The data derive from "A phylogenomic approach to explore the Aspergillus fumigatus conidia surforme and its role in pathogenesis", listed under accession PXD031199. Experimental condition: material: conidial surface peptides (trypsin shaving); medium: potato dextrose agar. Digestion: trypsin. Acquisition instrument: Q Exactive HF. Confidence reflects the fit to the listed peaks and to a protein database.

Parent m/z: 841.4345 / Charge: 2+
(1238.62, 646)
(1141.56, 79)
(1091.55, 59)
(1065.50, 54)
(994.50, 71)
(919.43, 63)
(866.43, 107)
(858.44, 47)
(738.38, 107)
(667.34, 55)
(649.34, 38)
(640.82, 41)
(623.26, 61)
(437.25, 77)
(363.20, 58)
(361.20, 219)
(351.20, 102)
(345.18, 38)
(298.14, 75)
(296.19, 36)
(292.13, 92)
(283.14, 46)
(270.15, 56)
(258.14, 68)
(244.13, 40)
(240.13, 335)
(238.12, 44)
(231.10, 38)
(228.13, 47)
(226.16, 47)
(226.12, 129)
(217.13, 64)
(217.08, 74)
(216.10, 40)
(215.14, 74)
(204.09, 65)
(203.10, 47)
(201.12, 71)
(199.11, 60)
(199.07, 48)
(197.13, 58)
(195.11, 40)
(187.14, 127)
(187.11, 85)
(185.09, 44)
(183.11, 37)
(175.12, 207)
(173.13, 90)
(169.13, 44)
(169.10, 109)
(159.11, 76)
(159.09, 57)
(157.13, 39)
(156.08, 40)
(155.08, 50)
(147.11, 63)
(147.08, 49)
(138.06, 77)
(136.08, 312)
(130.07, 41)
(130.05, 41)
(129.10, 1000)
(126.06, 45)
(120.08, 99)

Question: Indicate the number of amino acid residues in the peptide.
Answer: Residue count: 14.

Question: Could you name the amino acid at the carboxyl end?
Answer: Arginine, symbol R.

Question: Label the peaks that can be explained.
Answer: imm. F (120.08), imm. Y (136.08), a2+ (159.11), b2-H2O+ (169.10), y1+ (175.12), b2+ (187.11), b3-H2O+ (298.14), y3+ (437.25), y5-H2O+ (649.34), y5+ (667.34), y6+ (738.38), y7+ (866.43), y8+ (994.50), y9+ (1141.56), y10+ (1238.62)

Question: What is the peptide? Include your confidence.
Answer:
#1 VSEKPFQQATEYVR (99%)